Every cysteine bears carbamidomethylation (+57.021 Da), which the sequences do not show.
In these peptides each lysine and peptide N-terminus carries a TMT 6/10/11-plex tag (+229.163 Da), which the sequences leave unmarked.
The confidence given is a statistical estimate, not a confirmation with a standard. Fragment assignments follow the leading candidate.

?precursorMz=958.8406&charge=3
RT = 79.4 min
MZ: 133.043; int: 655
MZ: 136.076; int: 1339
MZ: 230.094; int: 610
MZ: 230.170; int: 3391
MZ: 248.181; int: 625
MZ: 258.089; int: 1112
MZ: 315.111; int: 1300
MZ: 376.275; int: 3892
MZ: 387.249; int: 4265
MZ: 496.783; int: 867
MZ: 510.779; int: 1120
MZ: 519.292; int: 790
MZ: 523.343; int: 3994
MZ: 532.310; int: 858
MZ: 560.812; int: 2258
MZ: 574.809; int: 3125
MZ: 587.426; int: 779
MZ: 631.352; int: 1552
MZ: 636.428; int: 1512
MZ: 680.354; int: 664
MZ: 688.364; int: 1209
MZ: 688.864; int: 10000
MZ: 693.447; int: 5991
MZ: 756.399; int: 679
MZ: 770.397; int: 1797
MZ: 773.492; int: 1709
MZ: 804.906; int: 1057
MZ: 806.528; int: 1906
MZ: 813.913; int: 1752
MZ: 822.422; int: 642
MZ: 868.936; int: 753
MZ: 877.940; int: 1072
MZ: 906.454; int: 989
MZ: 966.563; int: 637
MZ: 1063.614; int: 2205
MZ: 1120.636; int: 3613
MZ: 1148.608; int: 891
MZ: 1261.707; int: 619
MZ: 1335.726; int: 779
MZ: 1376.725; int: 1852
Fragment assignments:
133.043	imm(C(cam))
136.076	imm(Y)
230.094	internal-PC-CO
230.170	whole tag
258.089	internal-PC
315.111	internal-GPC
376.275	y1+
387.249	b3++
510.779	b5++
523.343	y2+
532.310	y7++
574.809	b6++
587.426	b1+
631.352	b7++
636.428	y3+
680.354	b8-NH3++
688.864	b8++
693.447	y4+
770.397	b9++
773.492	b3+
804.906	b10-H2O++
806.528	y5+
813.913	b10++
868.936	b11-H2O++
877.940	b11++
906.454	b12++
966.563	y6+
1063.614	y7+
1120.636	y8+
1148.608	b6+
1335.726	y10+
1376.725	b8+
Interpretation: KADSCQLDYSQGPCLGLFK, probability 99%
PTMs: only the fixed ones
Elemental formula: C118[13C]12H207N28[15N]3O37S2
Calculated monoisotopic mass: 2873.5024 Da
Intensity explained: 90%
Backbone bonds with an ion: 16 of 18
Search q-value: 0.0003
Order not shown by the fragments: A2-D3, S4-C5

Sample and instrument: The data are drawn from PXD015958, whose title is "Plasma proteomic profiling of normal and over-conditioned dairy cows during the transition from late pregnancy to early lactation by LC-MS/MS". The sample is from Bos taurus. Sample conditions: strain: Holstein; material: blood plasma. Proteolysis: trypsin. Tandem mass spectra were obtained on Q Exactive Plus.